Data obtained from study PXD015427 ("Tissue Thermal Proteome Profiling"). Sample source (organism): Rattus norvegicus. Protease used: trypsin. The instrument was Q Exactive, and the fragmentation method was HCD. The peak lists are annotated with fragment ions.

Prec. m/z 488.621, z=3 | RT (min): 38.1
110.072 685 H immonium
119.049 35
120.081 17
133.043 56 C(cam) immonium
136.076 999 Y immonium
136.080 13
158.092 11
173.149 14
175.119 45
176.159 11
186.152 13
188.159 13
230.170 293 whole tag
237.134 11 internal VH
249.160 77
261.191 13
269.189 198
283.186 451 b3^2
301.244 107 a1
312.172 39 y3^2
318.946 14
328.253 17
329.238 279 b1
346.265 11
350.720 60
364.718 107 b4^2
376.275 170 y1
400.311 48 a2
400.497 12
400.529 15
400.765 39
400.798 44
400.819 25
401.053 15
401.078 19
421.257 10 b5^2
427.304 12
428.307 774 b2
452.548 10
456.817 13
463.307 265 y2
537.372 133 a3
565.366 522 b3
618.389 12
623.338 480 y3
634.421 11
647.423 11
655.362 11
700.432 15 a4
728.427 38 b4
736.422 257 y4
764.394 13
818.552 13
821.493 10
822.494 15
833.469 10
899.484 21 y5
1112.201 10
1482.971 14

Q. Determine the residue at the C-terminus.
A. Lysine [K].

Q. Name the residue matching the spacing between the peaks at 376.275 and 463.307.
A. Gap of 87.032 observed, consistent with residue mass 87.032 for serine (S).

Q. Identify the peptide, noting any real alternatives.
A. (+229.16)-VVHYLC(+57.02)SK(+229.16)
Reliability: 99%

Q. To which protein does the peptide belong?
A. Lysosomal phospholipase A and acyltransferase (Pla2g15, Q675A5), residues 60 to 67.

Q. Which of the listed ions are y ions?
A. y1, y2, y3, y4 and y5.

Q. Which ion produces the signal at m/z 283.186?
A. The peak at m/z 283.186 belongs to b3^2, i.e. the first 3 residues (VVH), charge 2+.

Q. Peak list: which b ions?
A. b1, b2, b3, b4 and b5.